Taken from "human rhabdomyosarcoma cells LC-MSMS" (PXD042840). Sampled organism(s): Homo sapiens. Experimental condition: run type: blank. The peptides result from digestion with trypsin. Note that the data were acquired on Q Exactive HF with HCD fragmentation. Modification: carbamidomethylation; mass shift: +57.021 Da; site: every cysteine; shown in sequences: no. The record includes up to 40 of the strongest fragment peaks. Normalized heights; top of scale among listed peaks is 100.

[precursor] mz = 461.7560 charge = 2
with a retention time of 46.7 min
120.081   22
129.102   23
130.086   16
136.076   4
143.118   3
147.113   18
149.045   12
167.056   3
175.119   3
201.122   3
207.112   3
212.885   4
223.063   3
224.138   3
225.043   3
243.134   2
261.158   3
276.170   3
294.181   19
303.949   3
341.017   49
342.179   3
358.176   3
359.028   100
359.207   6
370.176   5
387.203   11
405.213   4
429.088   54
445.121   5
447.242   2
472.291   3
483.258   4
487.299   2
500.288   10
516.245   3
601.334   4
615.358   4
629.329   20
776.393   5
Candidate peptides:
1) GIAYIE[-18.0106]FK, speculative
Neutral mass: 921.497 Da
Peak assignments:
120.081  imm F
129.102  y1-18
130.086  y1-17
136.076  imm Y
143.118  a2
147.113  y1
224.138  b3-18
276.170  y2-18
294.181  y2
387.203  b4-18
405.213  b4
500.288  b5-18
601.334  a6
629.329  b6
776.393  b7